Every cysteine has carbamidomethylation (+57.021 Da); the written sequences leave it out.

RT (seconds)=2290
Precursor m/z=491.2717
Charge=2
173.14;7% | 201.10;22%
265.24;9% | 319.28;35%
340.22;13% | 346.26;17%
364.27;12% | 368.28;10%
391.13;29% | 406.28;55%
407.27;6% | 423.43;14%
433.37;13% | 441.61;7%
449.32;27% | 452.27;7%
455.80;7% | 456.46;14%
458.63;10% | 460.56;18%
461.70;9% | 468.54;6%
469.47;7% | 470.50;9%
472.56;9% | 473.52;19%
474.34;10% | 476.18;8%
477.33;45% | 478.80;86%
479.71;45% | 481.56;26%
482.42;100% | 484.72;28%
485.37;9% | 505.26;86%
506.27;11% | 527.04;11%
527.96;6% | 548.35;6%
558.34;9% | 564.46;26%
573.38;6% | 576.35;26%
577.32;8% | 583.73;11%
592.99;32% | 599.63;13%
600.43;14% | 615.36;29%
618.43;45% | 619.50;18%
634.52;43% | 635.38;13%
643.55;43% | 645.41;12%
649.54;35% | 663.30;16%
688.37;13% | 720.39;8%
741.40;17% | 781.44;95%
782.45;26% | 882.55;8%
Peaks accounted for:
173.14: a2
201.10: b2
319.28: y3
346.26: b3-H2O
364.27: b3
406.28: y4
407.27: y4 iso1
449.32: a4
477.33: b4
482.42: parent-H2O²⁺
505.26: y5
506.27: y5 iso1
548.35: a5
558.34: b5-H2O
576.35: b5
577.32: b5 iso1
600.43: y6-H2O
618.43: y6
619.50: y6 iso1
645.41: b6-H2O
663.30: b6
720.39: b7
781.44: y7
782.45: y7 iso1
882.55: y8
Hits:
* VTYIVSGSR, 0.99
Molecular formula: C43H72N12O14; Theoretical neutral mass: 980.5291 Da; Precursor error: -0.3 ppm; Share of listed intensity explained: 50%; Cleavages seen: 7 of 8; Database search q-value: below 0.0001; Residues the ladder does not order: S8-R9

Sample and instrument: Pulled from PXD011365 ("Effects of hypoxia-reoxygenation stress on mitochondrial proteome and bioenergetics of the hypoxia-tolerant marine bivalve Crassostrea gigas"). The sample originates from Magallana gigas. Sample conditions: material: gill mitochondria; extract: phosphoprotein-enriched mitochondrial proteins. Proteins were proteolysed with trypsin. Peptide fragmentation: CID. The fragment scans are low resolution (about ±0.5 m/z).